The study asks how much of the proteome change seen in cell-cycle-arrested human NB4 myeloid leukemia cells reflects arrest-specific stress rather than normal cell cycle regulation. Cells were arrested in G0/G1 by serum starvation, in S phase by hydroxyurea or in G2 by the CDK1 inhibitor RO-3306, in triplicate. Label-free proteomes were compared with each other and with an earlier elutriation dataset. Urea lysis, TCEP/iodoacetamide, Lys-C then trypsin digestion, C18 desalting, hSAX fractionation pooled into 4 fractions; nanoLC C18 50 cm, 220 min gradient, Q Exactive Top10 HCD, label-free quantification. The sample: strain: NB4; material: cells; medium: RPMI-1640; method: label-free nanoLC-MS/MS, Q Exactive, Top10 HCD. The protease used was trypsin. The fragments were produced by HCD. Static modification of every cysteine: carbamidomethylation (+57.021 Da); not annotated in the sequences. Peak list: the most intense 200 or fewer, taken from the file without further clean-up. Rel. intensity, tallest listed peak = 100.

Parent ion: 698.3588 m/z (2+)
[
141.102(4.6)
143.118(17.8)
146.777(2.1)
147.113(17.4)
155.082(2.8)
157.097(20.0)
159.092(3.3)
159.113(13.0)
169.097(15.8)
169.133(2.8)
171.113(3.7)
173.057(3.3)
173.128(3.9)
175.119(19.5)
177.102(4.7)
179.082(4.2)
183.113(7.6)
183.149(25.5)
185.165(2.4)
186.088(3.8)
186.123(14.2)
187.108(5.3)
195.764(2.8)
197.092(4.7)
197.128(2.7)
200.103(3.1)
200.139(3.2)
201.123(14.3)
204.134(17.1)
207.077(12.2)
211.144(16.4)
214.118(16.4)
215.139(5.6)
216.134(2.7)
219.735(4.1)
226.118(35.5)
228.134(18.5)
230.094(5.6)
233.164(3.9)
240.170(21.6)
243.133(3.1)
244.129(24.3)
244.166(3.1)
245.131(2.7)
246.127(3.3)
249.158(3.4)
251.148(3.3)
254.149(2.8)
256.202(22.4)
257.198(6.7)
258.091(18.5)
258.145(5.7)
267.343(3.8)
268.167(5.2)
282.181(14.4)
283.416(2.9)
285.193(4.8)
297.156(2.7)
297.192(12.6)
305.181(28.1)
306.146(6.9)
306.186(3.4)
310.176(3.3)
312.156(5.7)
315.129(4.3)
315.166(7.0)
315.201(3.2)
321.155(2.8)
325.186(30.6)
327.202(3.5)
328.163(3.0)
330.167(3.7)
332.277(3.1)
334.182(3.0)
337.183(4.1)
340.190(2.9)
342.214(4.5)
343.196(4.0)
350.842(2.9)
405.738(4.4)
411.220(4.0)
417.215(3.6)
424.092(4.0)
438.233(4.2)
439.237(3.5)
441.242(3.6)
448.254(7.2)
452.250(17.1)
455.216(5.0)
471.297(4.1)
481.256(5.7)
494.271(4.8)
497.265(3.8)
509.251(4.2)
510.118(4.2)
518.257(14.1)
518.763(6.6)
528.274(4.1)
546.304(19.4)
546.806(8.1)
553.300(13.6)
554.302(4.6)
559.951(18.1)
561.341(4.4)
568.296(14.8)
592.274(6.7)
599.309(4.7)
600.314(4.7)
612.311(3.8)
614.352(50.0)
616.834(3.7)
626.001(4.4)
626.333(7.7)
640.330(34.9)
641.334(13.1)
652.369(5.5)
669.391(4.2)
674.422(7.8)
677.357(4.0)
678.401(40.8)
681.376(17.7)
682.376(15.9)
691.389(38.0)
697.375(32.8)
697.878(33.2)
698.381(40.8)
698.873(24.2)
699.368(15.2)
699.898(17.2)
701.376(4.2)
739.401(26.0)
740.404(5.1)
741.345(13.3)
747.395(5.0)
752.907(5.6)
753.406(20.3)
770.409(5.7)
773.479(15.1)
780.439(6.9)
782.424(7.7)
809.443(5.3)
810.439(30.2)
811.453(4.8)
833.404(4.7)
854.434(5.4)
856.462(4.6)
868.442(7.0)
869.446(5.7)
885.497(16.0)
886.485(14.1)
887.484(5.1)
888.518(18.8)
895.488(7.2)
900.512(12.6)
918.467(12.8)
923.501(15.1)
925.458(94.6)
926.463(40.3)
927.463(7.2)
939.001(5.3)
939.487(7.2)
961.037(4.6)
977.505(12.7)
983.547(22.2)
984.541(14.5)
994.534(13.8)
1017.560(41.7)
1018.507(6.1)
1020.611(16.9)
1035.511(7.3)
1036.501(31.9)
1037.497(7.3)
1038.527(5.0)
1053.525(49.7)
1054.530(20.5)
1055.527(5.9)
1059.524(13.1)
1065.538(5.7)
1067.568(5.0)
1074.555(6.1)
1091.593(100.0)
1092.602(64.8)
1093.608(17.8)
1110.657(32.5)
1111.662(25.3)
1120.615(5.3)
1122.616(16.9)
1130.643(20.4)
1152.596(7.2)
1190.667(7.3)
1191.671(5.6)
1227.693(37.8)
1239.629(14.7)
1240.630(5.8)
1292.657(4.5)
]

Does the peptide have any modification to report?
Yes, it carries carbamylation on the N-terminus.

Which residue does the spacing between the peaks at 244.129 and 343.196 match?
gap=99.067; residue=valine (V); residue mass=99.068

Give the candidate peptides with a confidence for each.
[Carbamyl]-LSVQGEVSTFTGK
Reliability: 0.99
Could also be: none found

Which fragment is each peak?
y1 = 147.11, b1 = 157.10, y2-H2O = 186.12, y2-NH3 = 187.11, y2 = 204.13, a2 = 216.13, b2-H2O = 226.12, b2 = 244.13, b2+i = 245.13, int(SVQ-H2O) = 297.16, y3 = 305.18, int(FTG) = 306.15, y3+i = 306.19, y6-NH3^2 = 312.16, int(QGE) = 315.13, int(SVQ) = 315.17, a3 = 315.20, b3-H2O = 325.19, b3 = 343.20, y4 = 452.25, y10-H2O^2 = 518.26, y10-H2O^2+i = 518.76, b5 = 528.27, y5 = 553.30, y5+i = 554.30, y6 = 640.33, y6+i = 641.33, y7 = 739.40, y7+i = 740.40, y8 = 868.44, y8+i = 869.45, y9 = 925.46, y9+i = 926.46, y9+2i = 927.46, y10-H2O = 1035.51, y10-NH3 = 1036.50, y10-NH3+i = 1037.50, y10 = 1053.53, y10+i = 1054.53, y10+2i = 1055.53, y11 = 1152.60, y12 = 1239.63, y12+i = 1240.63

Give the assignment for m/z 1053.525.
Ion y10 is the peak at m/z 1053.525: the last 10 residues (QGEVSTFTGK), charge 1+.

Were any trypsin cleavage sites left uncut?
No, none.